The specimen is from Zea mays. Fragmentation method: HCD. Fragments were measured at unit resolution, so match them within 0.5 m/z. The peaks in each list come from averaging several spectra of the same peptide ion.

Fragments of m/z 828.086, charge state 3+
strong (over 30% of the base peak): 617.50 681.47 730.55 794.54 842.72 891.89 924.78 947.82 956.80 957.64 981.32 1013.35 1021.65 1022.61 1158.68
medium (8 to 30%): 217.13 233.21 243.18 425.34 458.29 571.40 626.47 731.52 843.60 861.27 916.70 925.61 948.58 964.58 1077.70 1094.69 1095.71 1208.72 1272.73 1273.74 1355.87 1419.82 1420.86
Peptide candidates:
- LDTQLEVTYFNHGGILPYM(+15.99)VR (99%)
Explained intensity: 56% | Bond coverage: 11 of 20
Ion assignments:
681.47  y5
794.54  y6
964.58  y8
1021.65  y9
1158.68  y10
1272.73  y11
425.34  y11(3+)
1419.82  y12
842.72  y14(2+)
891.89  y15(2+)
956.80  y16(2+)
1013.35  y17(2+)
458.29  b4
571.40  b5
1022.61  y9 13C
1273.74  y11 13C
1420.86  y12 13C